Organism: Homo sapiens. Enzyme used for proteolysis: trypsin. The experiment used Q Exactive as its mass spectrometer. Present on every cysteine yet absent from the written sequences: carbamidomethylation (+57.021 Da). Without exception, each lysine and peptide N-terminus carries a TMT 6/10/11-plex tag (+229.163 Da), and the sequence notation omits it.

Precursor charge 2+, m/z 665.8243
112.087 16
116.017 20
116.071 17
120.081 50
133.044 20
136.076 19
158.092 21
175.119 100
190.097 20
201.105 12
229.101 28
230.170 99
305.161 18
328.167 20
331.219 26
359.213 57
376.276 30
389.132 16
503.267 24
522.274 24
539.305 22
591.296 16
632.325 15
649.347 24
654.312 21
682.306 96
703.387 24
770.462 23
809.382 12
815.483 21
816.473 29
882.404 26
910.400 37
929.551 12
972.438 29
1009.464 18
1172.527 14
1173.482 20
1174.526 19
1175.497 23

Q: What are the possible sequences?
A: EYCPMVFR, good, 90%

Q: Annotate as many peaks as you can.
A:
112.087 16 imm(R-NH3)
116.017 20 n/a
116.071 17 n/a
120.081 50 imm(F)
133.044 20 imm(C(cam))
136.076 19 imm(Y)
158.092 21 y1-NH3
175.119 100 y1
190.097 20 n/a
201.105 12 internal PM-CO
229.101 28 internal PM
230.170 99 cleaved tag
305.161 18 y2-NH3
328.167 20 internal PMV
331.219 26 a1
359.213 57 b1
376.276 30 n/a
389.132 16 internal CPM
503.267 24 n/a
522.274 24 b2
539.305 22 n/a
591.296 16 n/a
632.325 15 y5-NH3
649.347 24 y5
654.312 21 a3
682.306 96 b3
703.387 24 n/a
770.462 23 n/a
809.382 12 y6
815.483 21 n/a
816.473 29 n/a
882.404 26 a5
910.400 37 b5
929.551 12 n/a
972.438 29 y7
1009.464 18 b6
1172.527 14 n/a
1173.482 20 n/a
1174.526 19 n/a
1175.497 23 n/a

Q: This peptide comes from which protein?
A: Phosphatidylinositol 5-phosphate 4-kinase type-2 alpha (PIP4K2A, P48426), residues 92 to 99; number of other genes with the same peptide: 1.

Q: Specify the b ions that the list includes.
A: b1, b2, b3, b5 and b6.